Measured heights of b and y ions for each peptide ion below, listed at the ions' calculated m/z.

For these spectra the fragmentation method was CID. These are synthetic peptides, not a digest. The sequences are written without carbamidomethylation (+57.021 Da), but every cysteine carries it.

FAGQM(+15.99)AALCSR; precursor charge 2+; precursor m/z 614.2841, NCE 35
-----
175.119|1.6 y1,
219.113|14.1 b2,
262.151|19.0 y2,
276.134|4.0 b3,
339.174|0.9 y6 2+,
404.193|19.7 b4,
412.691|16.4 y7 2+,
422.182|90.1 y3,
476.721|13.7 y8 2+,
505.231|53.0 y9 2+,
535.266|79.4 y4,
540.750|32.3 y10 2+,
551.228|20.0 b5,
606.303|100.0 y5,
622.265|3.6 b6,
677.340|76.7 y6,
693.302|20.2 b7,
806.387|29.6 b8,
824.375|79.0 y7,
952.434|5.0 y8,
966.417|12.9 b9,
1009.455|35.2 y9,
1053.449|3.9 b10,
1080.492|4.5 y10
-----

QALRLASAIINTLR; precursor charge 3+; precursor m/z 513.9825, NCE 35
-----
175.119|6.8 y1,
195.129|0.4 y3 2+,
200.103|2.4 b2,
235.148|3.1 b4 2+,
252.150|1.4 y4 2+,
288.203|8.4 y2,
308.692|17.0 y5 2+,
313.187|2.3 b3,
327.208|4.5 b6 2+,
365.235|15.5 y6 2+,
370.724|4.0 b7 2+,
389.251|22.2 y3,
406.243|29.6 b8 2+,
444.269|7.2 y8 2+,
462.785|55.5 b9 2+,
469.288|6.2 b4,
479.788|3.5 y9 2+,
503.294|100.0 y4,
519.327|3.8 b10 2+,
536.330|2.5 y10 2+,
576.348|2.0 b11 2+,
582.372|3.0 b5,
614.380|7.2 y11 2+,
616.378|97.7 y5,
626.872|8.1 b12 2+,
653.409|8.1 b6,
683.414|7.2 b13 2+,
706.441|6.0 y13 2+,
729.462|20.0 y6,
740.441|3.6 b7,
800.499|4.5 y7,
811.478|20.8 b8,
887.531|7.2 y8,
924.562|9.3 b9,
958.568|0.2 y9,
1037.647|0.1 b10,
1151.690|0.2 b11,
1252.737|0.1 b12
-----

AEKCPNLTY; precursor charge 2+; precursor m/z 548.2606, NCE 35
-----
182.081|20.7 y1,
201.087|17.1 b2,
245.110|0.1 b4 2+,
283.129|54.5 y2,
329.182|5.3 b3,
350.658|1.4 b6 2+,
396.213|5.0 y3,
407.200|7.8 b7 2+,
457.724|100.0 b8 2+,
489.213|30.8 b4,
510.256|3.3 y4,
512.742|4.1 y8 2+,
586.265|5.0 b5,
607.309|26.5 y5,
700.308|12.7 b6,
767.339|27.0 y6,
813.392|68.4 b7,
895.434|70.0 y7,
914.440|40.3 b8,
1024.477|0.6 y8
-----

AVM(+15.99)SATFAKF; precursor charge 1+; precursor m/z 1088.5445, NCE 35
-----
318.148|7.6 b3,
365.218|1.2 y3,
405.180|4.6 b4,
476.217|10.4 b5,
512.287|30.2 y4,
577.265|21.2 b6,
613.334|47.1 y5,
684.372|18.1 y6,
724.333|34.0 b7,
771.404|27.3 y7,
795.371|100.0 b8,
918.439|29.7 y8,
923.466|22.8 b9,
1017.507|2.6 y9
-----

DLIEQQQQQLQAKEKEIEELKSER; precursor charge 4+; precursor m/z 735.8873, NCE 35
-----
229.118|4.5 b2,
254.477|0.1 y6 3+,
260.148|0.1 y4 2+,
297.491|1.2 y7 3+,
304.162|0.4 y2,
316.690|1.8 y5 2+,
342.202|3.7 b3,
378.200|0.1 y9 3+,
381.211|0.8 y6 2+,
391.194|2.4 y3,
420.898|0.1 y10 3+,
463.912|0.1 y11 3+,
471.245|2.5 b4,
502.275|1.6 y8 2+,
506.611|0.3 y12 3+,
519.289|1.6 y4,
530.290|1.8 y13 3+,
572.976|1.9 y14 3+,
599.304|1.2 b5,
603.655|0.2 b15 3+,
610.670|5.2 y15 3+,
630.843|2.0 y10 2+,
632.373|1.8 y5,
646.669|16.2 b16 3+,
653.357|1.4 y16 3+,
695.365|0.9 y11 2+,
696.043|7.0 y17 3+,
727.362|7.6 b6,
727.378|7.6 b18 3+,
738.729|0.6 y18 3+,
759.412|1.5 y12 2+,
761.415|1.4 y6,
770.392|2.1 b19 3+,
794.931|2.1 y13 2+,
808.087|0.3 b20 3+,
840.931|0.8 b14 2+,
855.421|5.2 b7,
858.960|1.0 y14 2+,
867.116|100.0 y21 3+,
879.796|0.3 b22 3+,
890.458|1.8 y7,
904.810|47.1 y22 3+,
904.979|47.1 b15 2+,
915.502|1.7 y15 2+,
922.810|2.3 b23 3+,
942.505|0.4 y23 3+,
969.500|0.6 b16 2+,
979.531|1.4 y16 2+,
983.479|0.4 b8,
1003.542|1.1 y8,
1026.042|0.3 b17 2+,
1043.561|1.3 y17 2+,
1090.563|1.0 b18 2+,
1107.590|1.2 y18 2+,
1111.538|0.6 b9,
1132.584|1.1 y9,
1155.085|1.7 b19 2+,
1171.619|0.7 y19 2+,
1211.627|0.6 b20 2+,
1224.622|0.5 b10,
1260.679|0.1 y10,
1275.674|0.1 b21 2+,
1352.680|0.1 b11,
1356.712|0.1 y22 2+,
1383.711|0.1 b23 2+,
1389.722|0.2 y11,
1423.718|0.1 b12,
1680.855|0.1 b14
-----

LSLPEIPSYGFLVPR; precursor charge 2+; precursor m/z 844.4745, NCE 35
-----
272.172|5.2 y2,
314.207|0.3 b3,
371.240|3.0 y3,
411.260|0.2 b4,
426.242|0.2 y7 2+,
484.324|1.4 y4,
518.285|0.8 y9 2+,
540.303|3.3 b5,
574.827|2.2 y10 2+,
631.393|1.2 y5,
639.348|0.1 y11 2+,
653.387|14.0 b6,
687.874|100.0 y12 2+,
688.414|100.0 y6,
744.417|24.0 y13 2+,
750.440|0.5 b7,
787.932|0.4 y14 2+,
837.472|0.1 b8,
851.477|1.4 y7,
938.509|1.9 y8,
1000.535|1.9 b9,
1035.562|92.1 y9,
1057.556|0.6 b10,
1148.646|6.2 y10,
1204.625|0.9 b11,
1277.689|1.7 y11,
1317.709|2.5 b12,
1374.742|12.3 y12,
1416.777|7.4 b13,
1487.826|0.2 y13,
1513.830|0.2 b14,
1574.858|0.1 y14
-----

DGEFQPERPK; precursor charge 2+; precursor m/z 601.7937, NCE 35
-----
173.056|0.6 b2,
244.166|4.9 y2,
302.098|13.1 b3,
377.714|0.5 y6 2+,
400.267|9.6 y3,
449.167|11.4 b4,
451.248|13.3 y7 2+,
480.215|1.3 b8 2+,
515.769|2.0 y8 2+,
528.741|0.9 b9 2+,
529.309|2.0 y4,
544.280|69.2 y9 2+,
577.225|9.7 b5,
626.362|100.0 y5,
674.278|0.6 b6,
754.421|13.3 y6,
803.321|3.3 b7,
901.489|6.8 y7,
959.422|12.2 b8,
1030.532|0.1 y8,
1056.474|0.2 b9
-----

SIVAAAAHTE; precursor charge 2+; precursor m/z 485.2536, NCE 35
-----
148.060|1.3 y1,
201.123|37.0 b2,
249.108|13.5 y2,
264.624|0.1 y5 2+,
300.143|28.7 y6 2+,
300.192|28.7 b3,
335.661|0.1 y7 2+,
361.203|0.2 b8 2+,
371.229|19.9 b4,
385.196|31.4 y8 2+,
386.167|24.5 y3,
411.727|1.2 b9 2+,
441.738|0.8 y9 2+,
442.266|19.7 b5,
457.204|31.5 y4,
513.303|17.4 b6,
528.241|38.9 y5,
584.340|11.8 b7,
599.278|46.4 y6,
670.315|64.2 y7,
721.399|21.5 b8,
769.384|100.0 y8,
822.447|4.8 b9,
882.468|0.1 y9
-----